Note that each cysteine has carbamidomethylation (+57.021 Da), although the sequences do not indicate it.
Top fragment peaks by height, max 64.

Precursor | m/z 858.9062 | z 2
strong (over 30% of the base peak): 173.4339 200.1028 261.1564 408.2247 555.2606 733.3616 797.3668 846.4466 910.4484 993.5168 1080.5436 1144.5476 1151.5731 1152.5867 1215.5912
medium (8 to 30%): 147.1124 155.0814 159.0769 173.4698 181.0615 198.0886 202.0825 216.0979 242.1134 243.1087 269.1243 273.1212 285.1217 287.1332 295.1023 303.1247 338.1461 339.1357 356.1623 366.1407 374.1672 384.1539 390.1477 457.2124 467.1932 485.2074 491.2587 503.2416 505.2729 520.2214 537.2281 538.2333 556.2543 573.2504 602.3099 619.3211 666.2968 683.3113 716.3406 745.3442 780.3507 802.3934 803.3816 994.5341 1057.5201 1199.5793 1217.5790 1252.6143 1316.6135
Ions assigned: 147.1124 (y1+ +K) | 261.1564 (y2+ +N) | 408.2247 (y3+ +F) | 555.2606 (y4+ +M(+15.99)) | 683.3113 (y5+ +Q) | 797.3668 (y6+ +N) | 910.4484 (y7+ +L) | 1057.5201 (y8+ +F) | 1144.5476 (y9+ +S) | 1215.5912 (y10+ +A) | 1316.6135 (y11+ +T) | 200.1028 (b3+ +GAA) | 287.1332 (b4+ +S) | 491.2587 (y4-CH4SO+) | 538.2333 (y4-NH3+) | 619.3211 (y5-CH4SO+) | 666.2968 (y5-NH3+) | 733.3616 (y6-CH4SO+) | 846.4466 (y7-CH4SO+) | 993.5168 (y8-CH4SO+) | 1080.5436 (y9-CH4SO+) | 269.1243 (b4-H2O+) | 384.1539 (b5-NH3+) | 485.2074 (b6-NH3+) | 273.1212 (internal ASN) | 374.1672 (internal ASNT) | 390.1477 (internal NQM(+15.99))
Ranked matches:
#1 GAASNTASFLNQM(+15.99)FNK (confident, 99%)
Modifications: oxidation on M13
Elemental formula: C73H113N21O25S
Theoretical neutral mass: 1715.7937 Da
Precursor mass error: +2.4 ppm
Backbone bonds with an ion: 13 of 15
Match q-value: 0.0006
Observed mass: 1715.798 Da

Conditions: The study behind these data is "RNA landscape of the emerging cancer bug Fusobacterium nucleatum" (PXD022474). Taxonomy: Fusobacterium nucleatum subsp. nucleatum ATCC 23726. Digestion protease: trypsin. Run on Orbitrap Fusion, fragmented with HCD.